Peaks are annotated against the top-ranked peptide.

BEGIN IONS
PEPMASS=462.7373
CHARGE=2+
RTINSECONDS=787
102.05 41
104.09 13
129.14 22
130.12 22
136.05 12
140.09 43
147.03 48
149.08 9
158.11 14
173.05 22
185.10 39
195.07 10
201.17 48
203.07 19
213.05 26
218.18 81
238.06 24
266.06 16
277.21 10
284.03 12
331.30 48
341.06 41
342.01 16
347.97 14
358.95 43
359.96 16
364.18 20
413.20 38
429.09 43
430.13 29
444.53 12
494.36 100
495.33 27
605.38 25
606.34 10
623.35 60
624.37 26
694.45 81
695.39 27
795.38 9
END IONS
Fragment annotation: {"147.03": "y1 +K", "218.18": "y2 +A", "331.30": "y3 +L", "494.36": "y4 +Y", "623.35": "y5 +E", "694.45": "y6 +A", "347.97": "y6 2+", "795.38": "y7 +T", "129.14": "y1-H2O", "130.12": "y1-NH3", "201.17": "y2-NH3", "605.38": "y5-H2O", "213.05": "b2-H2O", "413.20": "b4-H2O", "102.05": "a1", "203.07": "a2", "136.05": "Imm-Y", "495.33": "y4 isotope", "624.37": "y5 isotope", "695.39": "y6 isotope"}
Peptide: ETAEYLAK (confident, 99%)
Mods: none | Formula: C41H65N9O15 | Theoretical neutral mass: 923.4600 Da | Matched intensity: 64% | Bond coverage: 7 of 7 | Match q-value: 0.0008

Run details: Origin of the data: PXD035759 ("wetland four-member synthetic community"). Cell pellets lysed in SDS/DTT buffer at 60 °C, TCA/acetone precipitation, filter-aided sample preparation with Trypsin/LysC digestion; 2D-LC-MS/MS, label-free, on an Orbitrap instrument. Experimental condition: organism: Ruminiclostridium cellulolyticum + Desulfovibrio vulgaris + Methanospirillum hungatei + Methanosaeta concilii; strain: H10 + Hildenborough + JF-1 + GP6; material: cells (quad-culture cell pellet); medium: modified VM medium with 10 g/L cellulose. Digestion was done with trypsin. Fragment spectra were generated by HCD and measured on LTQ Orbitrap Elite. Fragment m/z values are accurate only to about 0.5.